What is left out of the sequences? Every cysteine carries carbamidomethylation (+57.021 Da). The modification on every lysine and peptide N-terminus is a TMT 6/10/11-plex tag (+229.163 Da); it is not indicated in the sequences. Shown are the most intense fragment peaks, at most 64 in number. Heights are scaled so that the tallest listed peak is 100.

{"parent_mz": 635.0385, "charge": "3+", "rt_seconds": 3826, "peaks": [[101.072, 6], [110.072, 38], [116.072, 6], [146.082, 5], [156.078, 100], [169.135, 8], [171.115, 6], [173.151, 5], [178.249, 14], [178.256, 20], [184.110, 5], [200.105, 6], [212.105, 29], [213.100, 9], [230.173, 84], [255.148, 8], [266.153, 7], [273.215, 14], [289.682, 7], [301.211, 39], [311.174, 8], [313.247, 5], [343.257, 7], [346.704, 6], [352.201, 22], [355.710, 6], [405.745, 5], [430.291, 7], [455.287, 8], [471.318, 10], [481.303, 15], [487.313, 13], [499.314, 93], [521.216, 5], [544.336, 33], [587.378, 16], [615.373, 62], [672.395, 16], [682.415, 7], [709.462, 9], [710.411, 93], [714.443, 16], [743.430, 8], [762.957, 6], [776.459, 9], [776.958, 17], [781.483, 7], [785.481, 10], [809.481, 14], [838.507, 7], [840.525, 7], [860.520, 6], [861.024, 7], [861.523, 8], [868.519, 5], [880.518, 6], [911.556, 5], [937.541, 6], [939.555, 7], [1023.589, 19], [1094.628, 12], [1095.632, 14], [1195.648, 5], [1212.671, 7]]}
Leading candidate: APTPNVAGQEKPVH, 99%
PTMs: only the fixed ones | Chemical formula: C79[13C]8H141N21[15N]2O24 | Share of listed intensity explained: 74% | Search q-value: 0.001 | Measured neutral mass: 1902.094 Da
Explained peaks:
  101.072 Q immonium
  110.072 H immonium
  156.078 y1
  171.115 int(VA)
  184.110 int(PN-CO)
  212.105 int(PN)
  230.173 whole tag
  255.148 y2
  273.215 a1
  301.211 b1
  311.174 int(PNV)
  352.201 y3
  471.318 a3
  481.303 b3-H2O
  487.313 int(EK)
  499.314 b3
  615.373 int(QEK)
  672.395 int(GQEK)
  682.415 a5
  709.462 y4
  710.411 b5
  776.459 b11++
  776.958 b11++ iso1
  781.483 a6
  809.481 b6
  838.507 y5
  880.518 b7
  937.541 b8
  1023.589 y7
  1094.628 y8
  1095.632 y8 iso1

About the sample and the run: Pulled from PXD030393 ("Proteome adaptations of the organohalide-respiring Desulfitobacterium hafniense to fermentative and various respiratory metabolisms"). The sample was sourced from Desulfitobacterium hafniense DCB-2. The sample: strain: DCB-2; material: cells; extract: OFF-Gel peptide fraction; fraction: 10. Protease: trypsin. Instrument: Orbitrap Fusion Lumos; fragmentation: HCD.